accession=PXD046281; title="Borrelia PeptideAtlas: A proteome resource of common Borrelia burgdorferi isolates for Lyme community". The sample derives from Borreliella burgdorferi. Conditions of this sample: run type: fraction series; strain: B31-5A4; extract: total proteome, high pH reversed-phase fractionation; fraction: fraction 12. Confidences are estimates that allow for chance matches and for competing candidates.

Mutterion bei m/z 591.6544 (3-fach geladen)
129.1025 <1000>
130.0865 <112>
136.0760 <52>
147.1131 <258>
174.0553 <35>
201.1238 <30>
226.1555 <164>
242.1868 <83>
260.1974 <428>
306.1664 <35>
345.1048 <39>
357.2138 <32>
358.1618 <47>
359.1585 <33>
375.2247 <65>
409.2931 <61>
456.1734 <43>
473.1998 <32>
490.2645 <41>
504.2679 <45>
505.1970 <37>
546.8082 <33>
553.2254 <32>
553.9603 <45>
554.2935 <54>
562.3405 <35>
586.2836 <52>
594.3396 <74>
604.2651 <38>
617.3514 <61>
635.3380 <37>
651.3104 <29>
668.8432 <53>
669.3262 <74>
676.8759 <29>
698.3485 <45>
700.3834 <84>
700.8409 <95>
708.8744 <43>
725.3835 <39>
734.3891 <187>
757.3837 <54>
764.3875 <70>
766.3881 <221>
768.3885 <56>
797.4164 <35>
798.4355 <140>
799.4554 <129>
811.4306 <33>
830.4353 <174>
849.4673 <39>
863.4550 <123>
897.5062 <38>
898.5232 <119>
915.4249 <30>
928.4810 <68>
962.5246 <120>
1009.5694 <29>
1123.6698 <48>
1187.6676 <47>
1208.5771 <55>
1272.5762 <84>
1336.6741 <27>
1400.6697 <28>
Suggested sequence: IKDDNPKVVM(+15.99)LEDIK
Estimated probability: 99%
Modifications: oxidation on M10
Calculated mass: 1771.9390 Da
Precursor error: +1.3 ppm
Backbone bonds with an ion: 12 of 14
Measured neutral mass: 1771.941 Da
Assigned peaks: 147.1131 = y1 | 260.1974 = y2 | 375.2247 = y3 | 504.2679 = y4 | 617.3514 = y5 | 764.3875 = y6 | 863.4550 = y7 | 962.5246 = y8 | 1187.6676 = y10 | 594.3396 = y10 2+ | 708.8744 = y12 2+ | 766.3881 = y13 2+ | 830.4353 = y14 2+ | 553.9603 = y14 3+ | 242.1868 = b2 | 357.2138 = b3 | 586.2836 = b5 | 811.4306 = b7 | 1009.5694 = b9 | 757.3837 = b13 2+ | 129.1025 = y1-H2O | 130.0865 = y1-NH3 | 700.3834 = y6-CH4SO | 799.4554 = y7-CH4SO | 898.5232 = y8-CH4SO | 1123.6698 = y10-CH4SO | 562.3405 = y10-CH4SO 2+ | 676.8759 = y12-CH4SO 2+ | 734.3891 = y13-CH4SO 2+ | 798.4355 = y14-CH4SO 2+ | 226.1555 = internal-PK | 345.1048 = internal-DDN | 358.1618 = internal-LED | 359.1585 = internal-KDD | 473.1998 = internal-KDDN | 505.1970 = internal-M(+15.99)LED | 554.2935 = y14 3+ 13C